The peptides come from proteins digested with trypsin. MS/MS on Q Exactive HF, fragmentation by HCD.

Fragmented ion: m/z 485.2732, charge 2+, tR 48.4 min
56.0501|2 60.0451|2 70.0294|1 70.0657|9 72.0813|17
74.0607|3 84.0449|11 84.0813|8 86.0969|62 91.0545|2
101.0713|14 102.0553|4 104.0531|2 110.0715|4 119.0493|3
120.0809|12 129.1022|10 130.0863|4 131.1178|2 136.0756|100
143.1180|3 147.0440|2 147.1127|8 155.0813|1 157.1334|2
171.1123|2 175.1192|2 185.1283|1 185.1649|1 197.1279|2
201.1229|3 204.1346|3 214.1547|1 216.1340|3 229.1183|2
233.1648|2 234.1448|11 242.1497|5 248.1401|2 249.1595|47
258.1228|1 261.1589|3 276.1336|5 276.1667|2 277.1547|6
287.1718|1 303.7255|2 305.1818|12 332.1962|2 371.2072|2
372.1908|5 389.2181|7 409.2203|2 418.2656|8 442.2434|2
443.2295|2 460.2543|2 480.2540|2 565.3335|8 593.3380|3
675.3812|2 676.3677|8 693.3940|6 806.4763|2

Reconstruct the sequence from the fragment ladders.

The precursor's neutral mass is 968.532 Da, given m/z 485.2732 and charge 2+.

y-ion ladder, read starting at the C-terminus, from H2O plus a proton (19.018):
y1 147.1127: +128.0949 = K
y2 234.1448: +87.0321 = S
y3 305.1818: +71.0370 = A
y4 418.2656: +113.0838 = L/I
y5 565.3335: +147.0679 = F
y6 693.3940: +128.0605 = Q
y7 806.4763: +113.0823 = L/I
Delta mass, final y ion to intact peptide (MH+): 163.06 = Y

The matched sequence, YLQFLASK, has a theoretical mass of 968.533 Da. Note that the steps do not separate L from I.

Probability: 0.99
Ion assignments: 136.0756 (Imm-Y), 86.0969 (Imm-L/I), 249.1595 (a2), 101.0713 (Imm-Q), 120.0809 (Imm-F), 305.1818 (y3), 234.1448 (y2), 84.0449 (Imm-Q-NH3), 129.1022 (y1-H2O), 418.2656 (y4), 147.1127 (y1), 84.0813 (Imm-K-NH3), 676.3677 (y6-NH3), 565.3335 (y5), 389.2181 (LQF internal), 693.3940 (y6), 277.1547 (b2), 276.1336 (QF internal), 242.1497 (LQ internal), 130.0863 (y1-NH3), 261.1589 (FL internal), 216.1340 (y2-H2O), 201.1229 (y4-NH3^2+), 248.1401 (QF-CO internal), 675.3812 (y6-H2O), 60.0451 (Imm-S), 233.1648 (FL-CO internal), 460.2543 (QFLA internal), 806.4763 (y7), 157.1334 (LA-CO internal), 332.1962 (FLA internal), 185.1283 (LA internal), 214.1547 (LQ-CO internal), 287.1718 (y3-H2O)